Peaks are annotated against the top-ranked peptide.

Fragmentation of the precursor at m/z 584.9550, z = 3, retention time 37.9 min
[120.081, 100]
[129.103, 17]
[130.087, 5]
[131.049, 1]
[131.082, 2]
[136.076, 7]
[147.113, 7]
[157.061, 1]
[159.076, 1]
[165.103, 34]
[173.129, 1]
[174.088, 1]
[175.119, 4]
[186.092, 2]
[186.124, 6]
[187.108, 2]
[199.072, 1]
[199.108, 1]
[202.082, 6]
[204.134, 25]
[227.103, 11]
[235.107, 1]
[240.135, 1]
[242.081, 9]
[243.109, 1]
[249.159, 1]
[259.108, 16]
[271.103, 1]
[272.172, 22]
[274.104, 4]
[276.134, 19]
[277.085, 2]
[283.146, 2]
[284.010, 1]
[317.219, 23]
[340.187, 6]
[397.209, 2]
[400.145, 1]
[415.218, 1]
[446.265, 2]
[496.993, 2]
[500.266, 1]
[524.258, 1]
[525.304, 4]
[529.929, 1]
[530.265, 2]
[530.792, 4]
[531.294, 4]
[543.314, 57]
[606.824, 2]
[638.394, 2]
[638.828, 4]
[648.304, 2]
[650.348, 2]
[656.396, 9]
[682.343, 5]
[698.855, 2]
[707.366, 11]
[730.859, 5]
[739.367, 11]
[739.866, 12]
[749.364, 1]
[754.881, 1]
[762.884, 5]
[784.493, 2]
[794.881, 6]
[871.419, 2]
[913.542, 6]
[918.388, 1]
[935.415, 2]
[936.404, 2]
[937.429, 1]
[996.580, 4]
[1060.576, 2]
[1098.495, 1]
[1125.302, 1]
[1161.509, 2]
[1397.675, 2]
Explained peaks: 147.113 (y1) | 204.134 (y2) | 317.219 (y3) | 446.265 (y4) | 543.314 (y5) | 656.396 (y6) | 784.493 (y7) | 913.542 (y8) | 1060.576 (y9) | 530.792 (y9++) | 638.828 (y11++) | 682.343 (y12++) | 739.367 (y13++) | 276.134 (b2) | 129.103 (y1-H2O) | 130.087 (y1-NH3) | 186.124 (y2-H2O) | 187.108 (y2-NH3) | 525.304 (y5-H2O) | 638.394 (y6-H2O) | 996.580 (y9-CH4SO) | 606.824 (y11-CH4SO++) | 650.348 (y12-CH4SO++) | 707.366 (y13-CH4SO++) | 730.859 (y13-NH3++) | 259.108 (b2-NH3) | 794.881 (b14-H2O++) | 174.088 (int NS-CO) | 199.108 (int PE-CO) | 202.082 (int NS) | 227.103 (int PE) | 243.109 (int QN) | 277.085 (int EM[+15.9949]) | 340.187 (int IPE) | 397.209 (int PEIG) | 120.081 (immonium F) | 531.294 (y9++ isotope) | 739.866 (y13++ isotope)
Sequence: FQNSSEM[+15.9949]EKIPEIGK (99%)
PTMs: oxidation on M7
Chemical formula: C75H121N19O27S
Monoisotopic mass: 1751.8400 Da
Precursor mass error: +1.8 ppm
Bonds covered: 12 of 14
Source protein: C-type lectin domain family 12 member A (CLEC12A, Q5QGZ9)
Taxon: Homo sapiens
Precursor neutral mass: 1751.843 Da

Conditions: The sample comes from Homo sapiens. Fragmentation type: HCD.